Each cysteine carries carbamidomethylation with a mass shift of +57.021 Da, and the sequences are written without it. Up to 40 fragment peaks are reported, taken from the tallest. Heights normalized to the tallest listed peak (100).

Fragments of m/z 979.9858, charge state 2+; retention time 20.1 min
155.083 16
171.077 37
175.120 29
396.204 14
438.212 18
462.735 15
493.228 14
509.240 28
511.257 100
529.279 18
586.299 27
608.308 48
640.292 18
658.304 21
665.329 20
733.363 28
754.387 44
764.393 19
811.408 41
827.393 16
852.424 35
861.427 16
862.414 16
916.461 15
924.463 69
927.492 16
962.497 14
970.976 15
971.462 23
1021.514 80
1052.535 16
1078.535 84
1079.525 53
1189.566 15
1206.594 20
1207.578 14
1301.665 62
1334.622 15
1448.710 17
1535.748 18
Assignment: AQSHSFPNYGLSHGLTSR
Chance of being right: 90%
PTMs: none | Formula: C85H127N27O27 | Theoretical neutral mass: 1957.9395 Da | Error: +9.0 ppm | Intensity explained: 18% | Organism: Homo sapiens | Measured neutral mass: 1957.957 Da
Fragment assignments: 175.12 (y1), 640.29 (b6-H2O), 658.30 (b6), 927.49 (y9), 970.98 (parent-H2O²⁺), 971.46 (parent-NH3²⁺), 1301.67 (y12), 1448.71 (y13), 1535.75 (y14)

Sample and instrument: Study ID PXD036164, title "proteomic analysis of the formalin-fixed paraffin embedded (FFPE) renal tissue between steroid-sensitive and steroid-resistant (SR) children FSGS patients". Origin (species): Homo sapiens. Sample details: material: kidney biopsy, formalin-fixed paraffin-embedded; clinical group: focal segmental glomerulosclerosis (children). Enzymatic digestion was performed using trypsin. Spectra from Q Exactive HF, fragmentation method HCD.